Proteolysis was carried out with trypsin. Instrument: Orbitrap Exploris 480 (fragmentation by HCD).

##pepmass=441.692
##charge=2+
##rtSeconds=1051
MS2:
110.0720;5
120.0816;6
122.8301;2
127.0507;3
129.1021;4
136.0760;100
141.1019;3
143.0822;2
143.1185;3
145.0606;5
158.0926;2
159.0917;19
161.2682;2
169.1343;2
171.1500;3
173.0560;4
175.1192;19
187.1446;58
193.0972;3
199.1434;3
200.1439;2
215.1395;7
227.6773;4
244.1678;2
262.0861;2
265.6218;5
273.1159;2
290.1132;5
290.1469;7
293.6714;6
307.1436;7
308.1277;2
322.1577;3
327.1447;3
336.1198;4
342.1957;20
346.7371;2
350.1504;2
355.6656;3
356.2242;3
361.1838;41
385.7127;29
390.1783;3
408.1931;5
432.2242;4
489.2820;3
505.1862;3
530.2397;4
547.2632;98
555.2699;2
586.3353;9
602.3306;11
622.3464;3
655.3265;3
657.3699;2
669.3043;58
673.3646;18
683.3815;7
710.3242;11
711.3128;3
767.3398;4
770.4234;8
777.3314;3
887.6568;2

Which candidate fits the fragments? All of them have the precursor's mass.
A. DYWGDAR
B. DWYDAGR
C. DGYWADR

Candidate C: DGYWADR. b and y ions matched in the spectrum: 3 for A, 2 for B and 8 for C.

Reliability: 0.99
What each peak is:
- 136.0760: immonium Y
- 145.0606: a2+
- 158.0926: y1-NH3+
- 159.0917: immonium W
- 173.0560: b2+
- 175.1192: y1+
- 265.6218: y4-NH3++
- 290.1469: y2+
- 308.1277: a3+
- 322.1577: YW-CO internal
- 336.1198: b3+
- 350.1504: YW internal
- 355.6656: y5++
- 361.1838: y3+
- 530.2397: y4-NH3+
- 547.2632: y4+
- 710.3242: y5+